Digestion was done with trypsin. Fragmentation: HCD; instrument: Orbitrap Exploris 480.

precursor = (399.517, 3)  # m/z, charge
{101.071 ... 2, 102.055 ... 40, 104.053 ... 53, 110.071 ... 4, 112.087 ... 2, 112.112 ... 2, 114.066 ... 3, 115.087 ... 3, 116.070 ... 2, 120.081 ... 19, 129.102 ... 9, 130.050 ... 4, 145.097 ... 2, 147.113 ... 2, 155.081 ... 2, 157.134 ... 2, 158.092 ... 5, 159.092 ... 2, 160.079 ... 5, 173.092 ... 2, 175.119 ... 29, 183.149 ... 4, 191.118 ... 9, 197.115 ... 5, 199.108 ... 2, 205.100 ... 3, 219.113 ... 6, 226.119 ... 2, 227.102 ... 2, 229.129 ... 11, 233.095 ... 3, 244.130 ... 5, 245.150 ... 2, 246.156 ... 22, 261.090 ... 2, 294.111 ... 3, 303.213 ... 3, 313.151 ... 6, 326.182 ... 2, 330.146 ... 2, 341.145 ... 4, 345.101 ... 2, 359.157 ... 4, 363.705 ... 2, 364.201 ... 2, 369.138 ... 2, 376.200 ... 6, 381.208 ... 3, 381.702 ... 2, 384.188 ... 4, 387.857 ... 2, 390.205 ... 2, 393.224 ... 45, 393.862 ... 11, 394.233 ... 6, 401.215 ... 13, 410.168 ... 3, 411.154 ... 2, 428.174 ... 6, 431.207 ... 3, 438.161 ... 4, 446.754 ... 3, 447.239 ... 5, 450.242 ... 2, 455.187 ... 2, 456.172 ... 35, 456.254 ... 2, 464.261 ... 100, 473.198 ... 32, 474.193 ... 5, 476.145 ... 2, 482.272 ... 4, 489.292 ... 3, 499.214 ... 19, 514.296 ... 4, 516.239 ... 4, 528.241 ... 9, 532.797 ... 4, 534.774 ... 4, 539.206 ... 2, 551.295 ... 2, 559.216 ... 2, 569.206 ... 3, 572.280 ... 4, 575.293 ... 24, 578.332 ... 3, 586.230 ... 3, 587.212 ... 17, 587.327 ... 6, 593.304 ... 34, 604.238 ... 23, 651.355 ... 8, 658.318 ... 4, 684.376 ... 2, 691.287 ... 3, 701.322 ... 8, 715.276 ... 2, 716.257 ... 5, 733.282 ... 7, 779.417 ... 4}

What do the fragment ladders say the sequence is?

The 3+ precursor ion, m/z 399.517, has neutral mass 1195.529 Da.

y ladder as read from the C-terminus, with water plus a proton (19.018) as the base:
y1 175.119: +156.101 = R
y2 246.156: +71.037 = A
y3 393.224: +147.068 = F
y4 464.261: +71.037 = A
y5 593.304: +129.043 = E
From the final y ion to the whole peptide (MH+): 603.23 = a gap, left open

b series, N-terminal end first, starting from the mass of a proton (1.007):
b2 244.130: +243.123 = possibly D + K, or R + S
b3 359.157: +115.027 = D
b4 473.198: +114.041 = N
b5 604.238: +131.040 = M
b6 733.282: +129.044 = E

Reading, N- to C-terminus: {243.123}DNMEAFAR (unresolved stretches are given as masses).

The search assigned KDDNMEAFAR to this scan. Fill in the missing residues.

243.123 = KD (calculated 243.122)
Its calculated mass is 1195.529 Da, and the precursor gives 1195.529.

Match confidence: 99%
Assigned peaks: 102.055: Imm-E; 104.053: Imm-M; 112.087: Imm-R-NH3; 120.081: Imm-F; 158.092: y1-NH3; 175.119: y1; 191.118: internal AF-CO; 197.115: y3^2+; 219.113: internal AF; 226.119: b2-H2O; 227.102: b2-NH3; 229.129: y2-NH3; 233.095: internal ME-CO; 244.130: b2; 246.156: y2; 261.090: internal ME; 294.111: b5-NH3^2+; 341.145: b3-H2O; 345.101: internal DDN; 359.157: b3; 376.200: y3-NH3; 393.224: y3; 447.239: y4-NH3; 455.187: b4-H2O; 456.172: b4-NH3; 464.261: y4; 473.198: b4; 476.145: internal DDNM; 575.293: y5-H2O; 586.230: b5-H2O; 587.212: b5-NH3; 593.304: y5; 604.238: b5; 715.276: b6-H2O; 716.257: b6-NH3; 733.282: b6